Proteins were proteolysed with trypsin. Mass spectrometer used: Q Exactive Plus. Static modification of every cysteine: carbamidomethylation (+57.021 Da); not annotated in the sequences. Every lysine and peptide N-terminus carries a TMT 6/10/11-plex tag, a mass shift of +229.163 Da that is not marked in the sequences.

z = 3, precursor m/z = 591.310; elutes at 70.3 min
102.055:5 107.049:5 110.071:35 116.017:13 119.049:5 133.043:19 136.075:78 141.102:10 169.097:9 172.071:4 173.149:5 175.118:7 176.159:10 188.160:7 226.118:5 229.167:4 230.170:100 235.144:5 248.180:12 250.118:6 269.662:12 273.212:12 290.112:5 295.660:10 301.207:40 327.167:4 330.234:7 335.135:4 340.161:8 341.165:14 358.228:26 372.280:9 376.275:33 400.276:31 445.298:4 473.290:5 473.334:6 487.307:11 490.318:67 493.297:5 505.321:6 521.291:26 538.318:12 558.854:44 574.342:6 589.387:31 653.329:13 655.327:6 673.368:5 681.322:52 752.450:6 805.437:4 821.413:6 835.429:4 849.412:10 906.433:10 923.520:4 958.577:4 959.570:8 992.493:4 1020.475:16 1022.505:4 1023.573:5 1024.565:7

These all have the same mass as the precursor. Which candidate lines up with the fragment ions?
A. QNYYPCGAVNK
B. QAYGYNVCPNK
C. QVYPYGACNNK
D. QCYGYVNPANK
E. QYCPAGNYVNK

Candidate E, QYCPAGNYVNK. b and y ions matched: 4 for A, 3 for B, 4 for C, 4 for D and 11 for E.

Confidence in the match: firm
Labelled peaks: imm. C(cam) 133.043, imm. Y 136.075, int(PA-28) 141.102, int(PA) 169.097, int(GN) 172.071, int(PAG) 226.118, cleaved tag 230.170, a1 330.234, int(GNY) 335.135, int(PAGN) 340.161, b1 358.228, y1 376.275, y2-17 473.290, y2 490.318, a2 493.297, b2 521.291, y3 589.387, a3 653.329, b3 681.322, y4 752.450, a5 821.413, b5 849.412, b6 906.433, y6 923.520, b7 1020.475